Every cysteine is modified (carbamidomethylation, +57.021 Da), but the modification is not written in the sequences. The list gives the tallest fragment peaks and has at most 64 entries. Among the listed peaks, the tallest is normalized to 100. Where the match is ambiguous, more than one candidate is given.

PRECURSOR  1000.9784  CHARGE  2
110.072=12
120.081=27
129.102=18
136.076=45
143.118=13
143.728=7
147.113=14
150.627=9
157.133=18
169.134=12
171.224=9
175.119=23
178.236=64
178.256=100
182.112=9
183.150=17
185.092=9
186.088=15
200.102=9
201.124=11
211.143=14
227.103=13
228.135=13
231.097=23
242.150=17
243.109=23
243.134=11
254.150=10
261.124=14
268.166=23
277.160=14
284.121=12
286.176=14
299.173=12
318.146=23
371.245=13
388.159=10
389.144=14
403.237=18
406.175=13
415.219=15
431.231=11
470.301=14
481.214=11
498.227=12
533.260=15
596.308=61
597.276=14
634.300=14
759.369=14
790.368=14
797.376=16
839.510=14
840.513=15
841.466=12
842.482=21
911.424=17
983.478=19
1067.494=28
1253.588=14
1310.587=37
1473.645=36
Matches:
  IATEIYGADGVNYTAEADK | 99%
Mods: none
Error: +2.4 ppm
Share of listed intensity explained: 28%
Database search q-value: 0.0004
Precursor neutral mass: 1999.942 Da
Residues whose order the peaks leave open: I1-T3, A8-D9, G10-V11, A15-D18
Ion assignments: 147.113 [y(1)], 533.260 [y(5)], 634.300 [y(6)], 797.376 [y(7)], 911.424 [y(8)], 1067.494 [y(10)], 1253.588 [y(12)], 1310.587 [y(13)], 1473.645 [y(14)], 286.176 [b(3)], 415.219 [b(4)], 129.102 [y(1)-H2O], 268.166 [b(3)-H2O], 157.133 [a(2)], 136.076 [imm. Y]

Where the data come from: Sample species: Moorella thermoacetica ATCC 39073. Conditions of this sample: strain: ATCC 39073. The proteins had been digested by trypsin. The mass spectrometer used was Orbitrap Fusion Lumos, with HCD as the fragmentation method.